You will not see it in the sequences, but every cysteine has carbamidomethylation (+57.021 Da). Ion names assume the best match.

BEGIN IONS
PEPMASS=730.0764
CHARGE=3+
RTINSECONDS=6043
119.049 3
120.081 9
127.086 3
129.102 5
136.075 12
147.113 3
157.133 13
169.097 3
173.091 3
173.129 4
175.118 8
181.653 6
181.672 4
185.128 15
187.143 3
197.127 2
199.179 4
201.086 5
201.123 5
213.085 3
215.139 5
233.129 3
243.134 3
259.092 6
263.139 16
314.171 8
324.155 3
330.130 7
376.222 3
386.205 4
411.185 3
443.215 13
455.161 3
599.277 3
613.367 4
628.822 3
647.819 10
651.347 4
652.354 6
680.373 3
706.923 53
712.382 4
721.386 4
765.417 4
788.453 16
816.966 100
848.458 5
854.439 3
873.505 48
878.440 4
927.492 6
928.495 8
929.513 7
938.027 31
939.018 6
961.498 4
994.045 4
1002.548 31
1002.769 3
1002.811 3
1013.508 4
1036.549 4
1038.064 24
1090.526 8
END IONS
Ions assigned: y1 +R at 175.118 | y8 at 848.458 | y13++ at 706.923 | y14++ +Y at 788.453 | y15++ +G at 816.966 | y16++ +I at 873.505 | y17++ +E at 938.027 | y18++ +E at 1002.548 | y19++ +A at 1038.064 | b2 +IA at 185.128 | b3 +E at 314.171 | b4 +E at 443.215 | y17-NH3++ at 929.513 | a2 at 157.133 | int(AE-CO) at 173.091 | int(PV) at 197.127 | int(AE) at 201.086 | int(EI-CO) at 215.139 | int(EI) at 243.134 | int(EE) at 259.092 | int(YV) at 263.139 | int(AEE) at 330.130 | int(YVL) at 376.222 | Imm-Y at 136.075
Best candidate: IAEEIGYPVLVRPSYVLGGR (highly likely, 90%)
Mass error: +1.0 ppm
Explained intensity: 72%
Bond coverage: 9 of 19
Protein match: Carbamoyl phosphate synthase large chain (carB, P9WPK3)
Taxon: Mycobacterium tuberculosis
Precursor neutral mass: 2187.207 Da

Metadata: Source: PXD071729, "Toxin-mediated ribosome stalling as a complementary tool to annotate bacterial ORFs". The specimen is from Mycobacterium tuberculosis H37Rv. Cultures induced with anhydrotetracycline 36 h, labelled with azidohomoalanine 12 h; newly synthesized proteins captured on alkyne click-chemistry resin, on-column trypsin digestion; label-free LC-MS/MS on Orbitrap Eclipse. Protease used: trypsin. Acquired on Orbitrap Eclipse.